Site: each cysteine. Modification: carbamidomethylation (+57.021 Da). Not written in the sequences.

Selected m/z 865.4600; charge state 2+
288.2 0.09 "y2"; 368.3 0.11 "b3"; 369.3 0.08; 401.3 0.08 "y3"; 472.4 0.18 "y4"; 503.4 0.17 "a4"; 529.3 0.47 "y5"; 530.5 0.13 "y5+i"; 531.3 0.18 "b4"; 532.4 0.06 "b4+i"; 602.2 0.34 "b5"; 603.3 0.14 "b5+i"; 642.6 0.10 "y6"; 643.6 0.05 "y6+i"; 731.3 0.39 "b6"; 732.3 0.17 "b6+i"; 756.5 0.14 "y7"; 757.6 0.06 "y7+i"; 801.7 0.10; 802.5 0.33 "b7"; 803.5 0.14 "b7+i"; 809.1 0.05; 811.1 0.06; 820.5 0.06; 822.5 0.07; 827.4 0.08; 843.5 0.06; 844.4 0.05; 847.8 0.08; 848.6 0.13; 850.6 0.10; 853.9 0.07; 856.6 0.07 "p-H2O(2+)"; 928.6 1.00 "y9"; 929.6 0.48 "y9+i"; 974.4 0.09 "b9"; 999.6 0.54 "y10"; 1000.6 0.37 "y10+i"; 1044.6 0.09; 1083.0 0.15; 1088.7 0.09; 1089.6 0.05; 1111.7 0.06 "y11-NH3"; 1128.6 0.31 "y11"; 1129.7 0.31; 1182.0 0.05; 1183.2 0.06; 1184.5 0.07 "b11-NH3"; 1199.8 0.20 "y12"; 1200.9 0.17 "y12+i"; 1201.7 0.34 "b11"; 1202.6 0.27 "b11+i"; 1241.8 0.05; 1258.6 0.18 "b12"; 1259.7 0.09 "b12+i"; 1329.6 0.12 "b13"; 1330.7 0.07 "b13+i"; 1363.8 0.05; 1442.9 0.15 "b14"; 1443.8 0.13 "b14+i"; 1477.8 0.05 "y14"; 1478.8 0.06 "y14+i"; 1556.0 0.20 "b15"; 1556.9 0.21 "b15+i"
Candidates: {"(+26)-LLDYAEAGDNIGALLR": 0.90}
PTMs: an acetaldehyde adduct on the N-terminus; Monoisotopic mass: 1728.9046 Da; Precursor mass error: +0.5 ppm; Intensity explained: 82%; Bonds covered: 13 of 15; Protein match: Elongation factor Tu (tuf, A6QEK0); Protein positions: 265-280; Residues whose order the peaks leave open: L1-L2, G8-D9

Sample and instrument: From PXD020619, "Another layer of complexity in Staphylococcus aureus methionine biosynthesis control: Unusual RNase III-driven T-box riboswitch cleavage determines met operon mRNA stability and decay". The sample is from Staphylococcus aureus subsp. aureus str. Newman. Protease: trypsin. Precursor fragmentation: CID. Low-resolution MS/MS; allow 0.5 m/z on fragment masses.